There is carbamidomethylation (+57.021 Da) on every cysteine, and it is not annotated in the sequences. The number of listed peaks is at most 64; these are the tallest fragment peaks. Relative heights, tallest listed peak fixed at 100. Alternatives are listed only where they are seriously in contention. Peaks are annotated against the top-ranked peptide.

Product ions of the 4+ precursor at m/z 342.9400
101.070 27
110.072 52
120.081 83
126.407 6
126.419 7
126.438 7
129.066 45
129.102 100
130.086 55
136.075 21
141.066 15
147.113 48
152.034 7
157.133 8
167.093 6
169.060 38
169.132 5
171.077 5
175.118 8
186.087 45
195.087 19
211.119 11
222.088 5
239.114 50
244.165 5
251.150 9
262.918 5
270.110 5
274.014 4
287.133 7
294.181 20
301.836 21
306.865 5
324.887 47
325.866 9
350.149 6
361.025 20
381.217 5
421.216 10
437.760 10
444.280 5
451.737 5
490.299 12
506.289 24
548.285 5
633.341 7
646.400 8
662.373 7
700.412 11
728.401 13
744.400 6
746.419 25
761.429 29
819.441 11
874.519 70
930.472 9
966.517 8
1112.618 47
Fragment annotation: 147.11 y1 | 294.18 y2 | 490.30 y4 | 646.40 y5 | 761.43 y6 | 381.22 y6^2+ | 874.52 y7 | 437.76 y7^2+ | 506.29 y8^2+ | 1112.62 y9 | 129.07 b2 | 129.10 y1-H2O | 130.09 y1-NH3 | 744.40 y6-NH3 | 239.11 b3-H2O | 101.07 a2 | 186.09 internal-GQ | 251.15 internal-HL | 287.13 internal-GQT | 110.07 imm H | 120.08 imm F
Top hit: AGQTHLDRPVFK - secure
Modified residues: none
Elemental formula: C61H97N19O17
Calculated monoisotopic mass: 1367.7310 Da
Explained intensity: 65%
Bond coverage: 9 of 11
Protein match: Succinate--CoA ligase [ADP-forming] subunit alpha, mitochondrial (SMACR_03928, A0A8S9A0M0)
Taxon: Sordaria macrospora
Measured neutral mass: 1367.731 Da

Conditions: The biological material was derived from Sordaria macrospora. Recorded for this sample: strain: R19027 (wild type); genotype: wild type; genome: PRJNA391581; material: mycelium; time: 7 days; medium: BMM liquid medium; method: trypsin digestion, pH 8. Cleavage enzyme: trypsin.